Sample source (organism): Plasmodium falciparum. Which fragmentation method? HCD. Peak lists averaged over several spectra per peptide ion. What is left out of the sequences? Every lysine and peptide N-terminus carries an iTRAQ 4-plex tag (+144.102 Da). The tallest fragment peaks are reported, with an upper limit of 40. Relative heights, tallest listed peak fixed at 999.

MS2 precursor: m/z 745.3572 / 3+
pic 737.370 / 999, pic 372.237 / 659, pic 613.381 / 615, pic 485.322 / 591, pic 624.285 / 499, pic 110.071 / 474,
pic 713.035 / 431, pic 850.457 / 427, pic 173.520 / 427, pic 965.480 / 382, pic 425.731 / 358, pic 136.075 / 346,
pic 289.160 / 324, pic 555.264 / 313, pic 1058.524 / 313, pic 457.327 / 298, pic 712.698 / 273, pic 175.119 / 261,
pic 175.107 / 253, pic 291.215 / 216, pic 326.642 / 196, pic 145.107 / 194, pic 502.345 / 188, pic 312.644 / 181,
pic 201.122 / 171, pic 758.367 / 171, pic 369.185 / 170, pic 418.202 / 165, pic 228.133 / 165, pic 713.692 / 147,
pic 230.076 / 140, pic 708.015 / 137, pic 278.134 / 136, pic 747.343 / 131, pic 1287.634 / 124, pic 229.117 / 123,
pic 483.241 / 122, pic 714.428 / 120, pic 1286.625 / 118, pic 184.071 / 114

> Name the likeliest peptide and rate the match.
LNIQTNDDLDILS(+79.97)HENR (firm, 99%)

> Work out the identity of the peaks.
{"737.370": "y6-H3PO4", "372.237": "b2", "613.381": "b4", "485.322": "b3", "624.285": "y5-H3PO4", "110.071": "immonium H", "713.035": "p-H3PO4(3+)+i", "850.457": "y7-H3PO4", "965.480": "y8-H3PO4", "425.731": "y7-H3PO4(2+)", "289.160": "y2", "555.264": "y4", "1058.524": "b8", "457.327": "a3", "712.698": "p-H3PO4(3+)", "175.119": "y1", "145.107": "intact tag", "312.644": "y5-H3PO4(2+)", "201.122": "int DL-CO", "369.185": "y6-H3PO4(2+)", "418.202": "y3", "228.133": "int NI", "230.076": "int ND", "278.134": "y4(2+)", "229.117": "int DL", "483.241": "y8-H3PO4(2+)", "714.428": "b5"}